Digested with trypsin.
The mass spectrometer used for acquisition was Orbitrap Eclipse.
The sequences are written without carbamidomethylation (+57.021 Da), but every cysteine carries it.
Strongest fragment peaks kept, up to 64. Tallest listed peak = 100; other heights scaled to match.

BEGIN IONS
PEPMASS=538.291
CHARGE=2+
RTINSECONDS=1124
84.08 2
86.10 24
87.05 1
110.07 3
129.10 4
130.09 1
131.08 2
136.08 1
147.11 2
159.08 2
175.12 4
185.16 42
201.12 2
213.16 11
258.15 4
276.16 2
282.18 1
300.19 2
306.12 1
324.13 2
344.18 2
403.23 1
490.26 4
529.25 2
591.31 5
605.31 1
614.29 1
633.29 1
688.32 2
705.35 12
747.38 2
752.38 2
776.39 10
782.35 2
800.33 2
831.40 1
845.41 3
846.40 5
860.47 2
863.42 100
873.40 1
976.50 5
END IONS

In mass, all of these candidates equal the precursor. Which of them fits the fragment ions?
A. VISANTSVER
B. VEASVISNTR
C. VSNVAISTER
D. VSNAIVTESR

Option A, VISANTSVER. b and y ions that find a matching peak: 10 for A, 2 for B, 3 for C and 3 for D.

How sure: confident, 99%
Fragment annotation: {"175.12": "y1", "403.23": "y3", "490.26": "y4", "591.31": "y5", "705.35": "y6", "776.39": "y7", "863.42": "y8", "976.50": "y9", "213.16": "b2", "300.19": "b3", "688.32": "y6-NH3", "344.18": "y6-H2O 2+", "845.41": "y8-H2O", "846.40": "y8-NH3", "282.18": "b3-H2O", "185.16": "a2", "131.08": "int SA-CO", "159.08": "int SA", "201.12": "int IS", "86.10": "imm L/I", "87.05": "imm N"}